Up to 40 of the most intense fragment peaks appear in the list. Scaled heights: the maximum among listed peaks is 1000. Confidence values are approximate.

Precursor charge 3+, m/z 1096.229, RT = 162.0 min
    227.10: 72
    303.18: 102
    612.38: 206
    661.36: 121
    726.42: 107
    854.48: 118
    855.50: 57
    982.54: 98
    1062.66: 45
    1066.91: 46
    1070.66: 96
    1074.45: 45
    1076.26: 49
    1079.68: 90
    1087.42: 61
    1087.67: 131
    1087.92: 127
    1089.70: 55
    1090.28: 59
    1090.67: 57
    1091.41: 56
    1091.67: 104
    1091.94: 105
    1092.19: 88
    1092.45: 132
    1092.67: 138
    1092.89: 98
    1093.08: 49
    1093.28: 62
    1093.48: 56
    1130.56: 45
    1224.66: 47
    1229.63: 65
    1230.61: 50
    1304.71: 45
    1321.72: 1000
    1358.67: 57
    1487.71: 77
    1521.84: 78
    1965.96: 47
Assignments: y2 +QR at 303.18 | y5 +PLV at 612.38 | y6 +N at 726.42 | y7 +Q at 854.48 | y8 +Q at 982.54 | y10 +EL at 1224.66 | y11 +P at 1321.72 | y11++ at 661.36 | y13 +SL at 1521.84 | b11 at 1130.56 | b12 +V at 1229.63 | b13 +E at 1358.67 | b14 +E at 1487.71 | b18 at 1965.96 | internal-PE at 227.10
First choice: KLDLDNSGSLSVEEFMSLPELQQNPLVQR (good)
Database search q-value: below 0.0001; Observed mass: 3285.665 Da

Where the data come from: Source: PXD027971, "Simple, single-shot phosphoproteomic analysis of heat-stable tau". The study's record names Macaca mulatta and Rattus norvegicus. Conditions of this sample: material: dorsolateral prefrontal cortex; time: 25.3 years of age; age group: aged; extract: heat-stable fraction, total lysate (unenriched). Proteolysis: trypsin. Data were collected on Q Exactive.